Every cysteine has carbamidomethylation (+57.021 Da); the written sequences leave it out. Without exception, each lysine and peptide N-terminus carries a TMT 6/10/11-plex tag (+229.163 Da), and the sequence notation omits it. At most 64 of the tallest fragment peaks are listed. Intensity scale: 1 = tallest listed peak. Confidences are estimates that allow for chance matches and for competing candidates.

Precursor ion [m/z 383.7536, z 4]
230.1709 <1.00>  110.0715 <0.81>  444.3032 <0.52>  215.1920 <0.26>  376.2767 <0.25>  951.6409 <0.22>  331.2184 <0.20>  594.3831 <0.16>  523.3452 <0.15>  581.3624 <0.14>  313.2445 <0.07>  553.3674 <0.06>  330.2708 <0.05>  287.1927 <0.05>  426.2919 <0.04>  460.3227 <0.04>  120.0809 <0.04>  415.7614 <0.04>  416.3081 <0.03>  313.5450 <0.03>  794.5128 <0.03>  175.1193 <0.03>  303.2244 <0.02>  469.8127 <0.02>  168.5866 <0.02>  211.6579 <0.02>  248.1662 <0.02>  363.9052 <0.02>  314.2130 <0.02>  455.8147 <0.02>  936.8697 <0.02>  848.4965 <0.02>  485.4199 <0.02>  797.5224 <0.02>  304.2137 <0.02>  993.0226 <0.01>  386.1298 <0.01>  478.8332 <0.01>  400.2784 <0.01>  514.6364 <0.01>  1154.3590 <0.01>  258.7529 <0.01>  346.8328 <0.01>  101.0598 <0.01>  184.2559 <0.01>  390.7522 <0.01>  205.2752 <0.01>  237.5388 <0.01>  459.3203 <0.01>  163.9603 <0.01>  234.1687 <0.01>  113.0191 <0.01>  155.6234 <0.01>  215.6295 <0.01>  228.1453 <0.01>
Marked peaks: 376.28 -> y1 +K; 523.35 -> y2 +F; 594.38 -> y3 +A; 951.64 -> y4 +K; 331.22 -> b1 +T; 444.30 -> b2 +L; 581.36 -> b3 +H; 469.81 -> b4++ +K; 313.55 -> b4+++; 426.29 -> b2-H2O; 303.22 -> a1; 416.31 -> a2; 553.37 -> a3; 110.07 -> imm. H; 120.08 -> imm. F; 230.17 -> cleaved tag
Candidate sequences:
#1 TLHKAFK	firm, 99%
Modifications: only the fixed ones
Formula: C64[13C]12H125N14[15N]3O15
Calculated monoisotopic mass: 1530.9855 Da
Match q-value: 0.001
Protein match: Lupus La protein (SSB, P05455)
Position in protein: 145-151
Organism: Homo sapiens
Neutral mass: 1530.985 Da
Order not shown by the fragments: none

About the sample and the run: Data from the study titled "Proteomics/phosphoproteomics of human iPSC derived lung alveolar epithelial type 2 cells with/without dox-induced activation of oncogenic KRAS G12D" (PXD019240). In terms of species, the sample is from Homo sapiens. Recorded for this sample: strain: iPSC line with NKX2-1 GFP and SFTPC tdTomato reporters; material: iPSC-derived alveolar epithelial type 2 cells; genotype: doxycycline-inducible KRAS G12D in AAVS1; extract: whole proteome; tmt mix: doxycycline vs vehicle. The digestion used trypsin. The data come from Q Exactive HF-X. Note that fragments of known charge are reported as if singly charged.